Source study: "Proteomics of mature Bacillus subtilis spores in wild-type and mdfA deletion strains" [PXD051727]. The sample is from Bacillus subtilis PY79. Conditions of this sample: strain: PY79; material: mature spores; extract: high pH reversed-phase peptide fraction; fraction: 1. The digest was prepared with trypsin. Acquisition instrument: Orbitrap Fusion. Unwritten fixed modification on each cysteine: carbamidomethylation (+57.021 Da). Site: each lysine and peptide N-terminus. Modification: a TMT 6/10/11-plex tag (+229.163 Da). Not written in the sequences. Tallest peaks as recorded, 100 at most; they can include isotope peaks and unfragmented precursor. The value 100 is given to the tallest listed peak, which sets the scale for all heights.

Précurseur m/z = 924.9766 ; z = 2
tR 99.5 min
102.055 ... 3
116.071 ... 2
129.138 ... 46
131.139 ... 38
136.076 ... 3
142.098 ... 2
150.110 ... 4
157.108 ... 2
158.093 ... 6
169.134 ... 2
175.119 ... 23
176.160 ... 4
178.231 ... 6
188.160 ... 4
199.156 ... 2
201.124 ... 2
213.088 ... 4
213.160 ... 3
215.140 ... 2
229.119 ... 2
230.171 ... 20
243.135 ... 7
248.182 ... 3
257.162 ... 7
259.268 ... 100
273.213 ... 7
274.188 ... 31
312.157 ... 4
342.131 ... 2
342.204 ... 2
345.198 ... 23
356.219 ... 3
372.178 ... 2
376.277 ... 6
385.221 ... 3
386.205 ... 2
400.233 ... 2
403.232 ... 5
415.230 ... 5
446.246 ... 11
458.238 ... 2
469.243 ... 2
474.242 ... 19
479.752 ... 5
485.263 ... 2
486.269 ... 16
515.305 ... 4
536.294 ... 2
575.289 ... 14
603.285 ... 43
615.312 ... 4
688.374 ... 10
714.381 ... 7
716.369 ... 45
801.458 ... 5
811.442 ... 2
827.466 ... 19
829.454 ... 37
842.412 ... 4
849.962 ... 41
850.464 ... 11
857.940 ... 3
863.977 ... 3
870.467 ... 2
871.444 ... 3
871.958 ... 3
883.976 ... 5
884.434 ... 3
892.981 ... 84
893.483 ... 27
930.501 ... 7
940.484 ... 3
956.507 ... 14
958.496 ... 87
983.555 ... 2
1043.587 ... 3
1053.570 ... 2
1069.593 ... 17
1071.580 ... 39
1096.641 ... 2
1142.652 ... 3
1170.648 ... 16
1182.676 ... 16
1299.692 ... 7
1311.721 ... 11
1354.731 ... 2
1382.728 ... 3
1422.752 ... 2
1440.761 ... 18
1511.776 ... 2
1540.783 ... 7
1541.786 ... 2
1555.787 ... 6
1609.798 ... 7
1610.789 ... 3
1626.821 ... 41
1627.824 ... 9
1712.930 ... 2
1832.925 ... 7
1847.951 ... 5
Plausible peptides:
- DEELLELVEM(ox)EVR: 99%
Modifications: oxidation on M10
Formula: C76[13C]4H134N17[15N]O29S
Calculated mass: 1847.9389 Da
Explained intensity: 70%
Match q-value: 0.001
Protein: Elongation factor Tu (tuf, P33166)
Location: 144-156
Protein's organism: Bacillus subtilis
Precursor neutral mass: 1847.939 Da
Residues whose order the peaks leave open: none
Ions assigned: 102.06 = imm E; 129.14 = tag reporter; 131.14 = tag reporter; 157.11 = y1-H2O; 158.09 = y1-NH3; 175.12 = y1; 201.12 = VE-CO internal; 213.16 = LV internal; 215.14 = EL-CO internal; 229.12 = VE internal; 230.17 = cleaved tag; 243.14 = EL internal; 257.16 = y2-NH3; 274.19 = y2; 342.20 = ELV internal; 345.20 = b1; 356.22 = ELL internal; 372.18 = EEL internal; 385.22 = y3-H2O; 386.21 = y3-NH3; 403.23 = y3; 446.25 = a2; 474.24 = b2; 485.26 = EELL internal; 486.27 = y4-CH4SO; 575.29 = a3; 603.29 = b3; 615.31 = y5-CH4SO; 688.37 = a4; 714.38 = y6-CH4SO; 716.37 = b4; 801.46 = a5; 811.44 = b5-H2O; 827.47 = y7-CH4SO; 829.45 = b5; 892.98 = parent-CH4SO^2; 893.48 = parent-CH4SO^2 iso1; 930.50 = a6; 940.48 = b6-H2O; 956.51 = y8-CH4SO; 958.50 = b6; 1043.59 = a7; 1053.57 = b7-H2O; 1069.59 = y9-CH4SO; 1071.58 = b7; 1142.65 = a8; 1170.65 = b8; 1182.68 = y10-CH4SO; 1299.69 = b9; 1311.72 = y11-CH4SO; 1382.73 = b10-CH4SO; 1440.76 = y12-CH4SO; 1511.78 = b11-CH4SO